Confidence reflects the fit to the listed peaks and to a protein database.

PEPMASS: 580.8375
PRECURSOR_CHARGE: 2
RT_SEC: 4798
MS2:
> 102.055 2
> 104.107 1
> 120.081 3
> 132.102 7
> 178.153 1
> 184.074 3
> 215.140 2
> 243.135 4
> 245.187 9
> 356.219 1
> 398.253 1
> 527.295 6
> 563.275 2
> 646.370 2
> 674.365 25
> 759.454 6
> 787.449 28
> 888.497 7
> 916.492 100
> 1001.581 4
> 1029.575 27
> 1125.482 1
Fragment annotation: 132.102 (y1 +I); 245.187 (y2 +L); 398.253 (b3 +RIQ); 527.295 (b4 +E); 674.365 (b5 +F); 787.449 (b6 +I); 916.492 (b7 +E); 1029.575 (b8 +L); 356.219 (y3-18); 646.370 (a5); 759.454 (a6); 888.497 (a7); 1001.581 (a8); 215.140 (internal-IE-28); 243.135 (internal-IE); 102.055 (E immonium); 120.081 (F immonium)
Match: RIQEFIELI
Confidence in the match: high, 95%
Modifications: none
Molecular formula: C54H89N13O15
Precursor error: +0.3 ppm
Explained intensity: 96%
Backbone bonds with an ion: 6 of 8
From protein: E3 ubiquitin-protein transferase MAEA (MAEA, Q7L5Y9)
Measured neutral mass: 1159.660 Da
Residues whose order the peaks leave open: R1-Q3

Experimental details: The sample originates from Homo sapiens. Recorded for this sample: strain: HCT116; material: colon cancer cells. Enzyme: none (no digestion step). Data were collected on Orbitrap Fusion Lumos.